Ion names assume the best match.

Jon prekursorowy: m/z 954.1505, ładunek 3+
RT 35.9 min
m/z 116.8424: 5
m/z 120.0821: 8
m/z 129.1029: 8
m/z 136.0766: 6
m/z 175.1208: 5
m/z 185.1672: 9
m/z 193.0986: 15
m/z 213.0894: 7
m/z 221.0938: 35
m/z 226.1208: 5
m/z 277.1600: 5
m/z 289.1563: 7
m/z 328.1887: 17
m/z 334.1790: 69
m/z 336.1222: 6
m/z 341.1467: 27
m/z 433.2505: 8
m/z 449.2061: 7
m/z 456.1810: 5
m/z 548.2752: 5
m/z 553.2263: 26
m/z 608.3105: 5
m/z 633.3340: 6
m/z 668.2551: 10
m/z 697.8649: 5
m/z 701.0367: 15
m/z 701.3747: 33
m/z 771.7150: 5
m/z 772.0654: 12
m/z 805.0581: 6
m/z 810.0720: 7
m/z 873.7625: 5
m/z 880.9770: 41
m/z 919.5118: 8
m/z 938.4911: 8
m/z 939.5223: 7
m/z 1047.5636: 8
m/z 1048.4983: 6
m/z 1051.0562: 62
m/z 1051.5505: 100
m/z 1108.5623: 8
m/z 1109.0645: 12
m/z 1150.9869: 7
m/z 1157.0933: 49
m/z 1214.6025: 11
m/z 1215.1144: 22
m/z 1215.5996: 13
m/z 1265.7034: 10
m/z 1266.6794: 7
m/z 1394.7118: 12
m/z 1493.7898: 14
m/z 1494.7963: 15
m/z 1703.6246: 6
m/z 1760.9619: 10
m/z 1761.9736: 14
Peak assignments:
- y1+, 175.1208
- y9+, 919.5118
- y10+, 1047.5636
- y12++, 633.3340
- y13+, 1394.7118
- y13++, 697.8649
- y14+, 1493.7898
- y17+, 1760.9619
- y17++, 880.9770
- y18++, 938.4911
- y20++, 1051.0562
- y21++, 1108.5623
- y22++, 1157.0933
- y23++, 1214.6025
- b2+, 221.0938
- b3+, 334.1790
- b4+, 433.2505
- b5+, 548.2752
- a2+, 193.0986
- internal DP, 213.0894
- internal PQ, 226.1208
- internal LVD, 328.1887
- internal DPQ, 341.1467
- internal PDPQD, 553.2263
- internal PQDPAV, 608.3105
- imm. F, 120.0821
- imm. Y, 136.0766
- y20++ isotope, 1051.5505
- y21++ isotope, 1109.0645
- y23++ isotope, 1215.1144
- y14+ isotope, 1494.7963
- y17+ isotope, 1761.9736
Proposed peptide: GYLVDPDPQDPAVVEAFQNGAVKGFAR
Chance of being right: 99%
Elemental formula: C129H194N34O40 | Calculated monoisotopic mass: 2859.4192 Da | Intensity explained: 76% | Bonds covered: 14 of 26 | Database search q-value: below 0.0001 | Protein match: FMN-binding glutamate synthase family protein (C3Y92_08075, A0A4P6HPT4) | Measured neutral mass: 2859.430 Da

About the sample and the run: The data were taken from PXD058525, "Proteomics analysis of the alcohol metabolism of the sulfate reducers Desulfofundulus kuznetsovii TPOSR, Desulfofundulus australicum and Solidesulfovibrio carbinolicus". The sample: material: cells; genotype: wild type; treatment: electron donor: ethanol; dose: 20 mM; medium: sulfate basal medium with cobalt and vitamin B12; time: mid-exponential phase. The proteins were cleaved with trypsin. Instrument: Orbitrap Exploris 480; fragmentation: HCD.